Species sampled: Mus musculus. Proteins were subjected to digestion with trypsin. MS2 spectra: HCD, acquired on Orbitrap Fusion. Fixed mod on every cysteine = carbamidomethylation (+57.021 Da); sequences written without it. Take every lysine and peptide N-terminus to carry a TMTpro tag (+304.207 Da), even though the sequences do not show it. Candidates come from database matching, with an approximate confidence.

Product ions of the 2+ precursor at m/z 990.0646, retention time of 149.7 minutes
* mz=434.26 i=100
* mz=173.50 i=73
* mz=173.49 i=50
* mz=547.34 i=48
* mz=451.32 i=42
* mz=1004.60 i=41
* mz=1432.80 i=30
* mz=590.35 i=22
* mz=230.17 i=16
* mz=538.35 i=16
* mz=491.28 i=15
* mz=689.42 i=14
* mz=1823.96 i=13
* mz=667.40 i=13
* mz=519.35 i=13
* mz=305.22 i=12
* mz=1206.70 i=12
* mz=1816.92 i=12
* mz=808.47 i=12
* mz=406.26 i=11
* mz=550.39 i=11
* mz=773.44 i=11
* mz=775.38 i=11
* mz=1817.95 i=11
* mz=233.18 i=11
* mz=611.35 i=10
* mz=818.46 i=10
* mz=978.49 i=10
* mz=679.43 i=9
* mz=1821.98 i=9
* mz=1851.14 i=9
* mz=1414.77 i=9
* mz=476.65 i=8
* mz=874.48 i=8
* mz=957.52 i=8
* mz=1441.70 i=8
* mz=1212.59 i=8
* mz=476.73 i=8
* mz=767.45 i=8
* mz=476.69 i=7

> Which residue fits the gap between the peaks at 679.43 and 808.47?
They sit 129.04 apart, and that matches glutamate (E) (residue mass 129.04).

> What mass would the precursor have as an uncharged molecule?
1978.115 Da, found by subtracting 1.00728 from the m/z and multiplying the difference by 2.

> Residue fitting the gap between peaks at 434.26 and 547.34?
Spacing 113.08 -> leucine or isoleucine (L/I), residue mass 113.08.

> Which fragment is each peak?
{"451.32": "y1+ +K", "550.39": "y2+ +V", "679.43": "y3+ +E", "808.47": "y4+ +E", "1004.60": "y6+ +PV", "1206.70": "y8+ +TT", "1432.80": "y10+ +PE", "434.26": "b1+ +E", "547.34": "b2+ +I", "773.44": "b4+ +PE", "874.48": "b5+ +T", "1414.77": "y10-H2O+", "957.52": "b6-H2O+", "406.26": "a1+", "519.35": "a2+", "305.22": "tag ion"}

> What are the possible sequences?
EIPETTPVEEVK
Conf.: 99%

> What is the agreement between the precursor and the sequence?
The calculated m/z equals 990.0633; accordingly, the error equals +1.4 ppm.